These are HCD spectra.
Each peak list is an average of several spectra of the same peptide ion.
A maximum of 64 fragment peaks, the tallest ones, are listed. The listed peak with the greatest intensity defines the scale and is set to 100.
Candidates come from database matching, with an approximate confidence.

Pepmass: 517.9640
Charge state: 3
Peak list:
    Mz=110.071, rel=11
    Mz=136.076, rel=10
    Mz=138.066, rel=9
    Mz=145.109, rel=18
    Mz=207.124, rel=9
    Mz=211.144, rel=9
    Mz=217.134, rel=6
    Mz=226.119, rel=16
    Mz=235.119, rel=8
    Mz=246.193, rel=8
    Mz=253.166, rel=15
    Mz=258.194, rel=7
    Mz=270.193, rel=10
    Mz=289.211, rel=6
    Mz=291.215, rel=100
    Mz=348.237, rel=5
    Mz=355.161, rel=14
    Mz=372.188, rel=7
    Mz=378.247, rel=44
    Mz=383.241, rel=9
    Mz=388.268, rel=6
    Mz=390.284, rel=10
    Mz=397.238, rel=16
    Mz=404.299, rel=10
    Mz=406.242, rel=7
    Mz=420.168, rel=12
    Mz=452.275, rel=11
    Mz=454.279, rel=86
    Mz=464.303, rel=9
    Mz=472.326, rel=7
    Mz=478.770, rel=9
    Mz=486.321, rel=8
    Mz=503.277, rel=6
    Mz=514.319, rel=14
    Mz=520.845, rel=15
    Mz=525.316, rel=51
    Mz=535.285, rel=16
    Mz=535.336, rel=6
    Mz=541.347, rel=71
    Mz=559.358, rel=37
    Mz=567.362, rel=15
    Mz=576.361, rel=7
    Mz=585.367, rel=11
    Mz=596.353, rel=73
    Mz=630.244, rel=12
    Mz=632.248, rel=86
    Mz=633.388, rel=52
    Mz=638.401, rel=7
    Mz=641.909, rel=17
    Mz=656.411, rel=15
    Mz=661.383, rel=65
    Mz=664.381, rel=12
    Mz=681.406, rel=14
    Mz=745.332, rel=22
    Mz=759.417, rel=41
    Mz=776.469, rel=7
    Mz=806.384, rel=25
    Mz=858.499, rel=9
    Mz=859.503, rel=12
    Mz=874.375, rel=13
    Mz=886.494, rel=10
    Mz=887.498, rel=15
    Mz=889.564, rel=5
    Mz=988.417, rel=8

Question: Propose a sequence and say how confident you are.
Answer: (itraq4)-ITLSPHYAFSK(itraq4)
Chance of being right: 99%

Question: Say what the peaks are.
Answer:
291.215 y1
596.353 y4
541.347 b4-H2O
525.316 y3
378.247 y2
759.417 y5
559.358 b4
145.109 tag ion
397.238 b6++
656.411 b5
110.071 H immonium
136.076 Y immonium
478.770 b7++
638.401 b5-H2O
472.326 b3
258.194 b1

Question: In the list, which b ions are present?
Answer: b1, b3, b4, b5, b6 and b7.

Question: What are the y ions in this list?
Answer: y1, y2, y3, y4 and y5.

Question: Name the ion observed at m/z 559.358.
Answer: m/z 559.358 corresponds to b4, i.e. the first 4 residues (ITLS), charge 1+.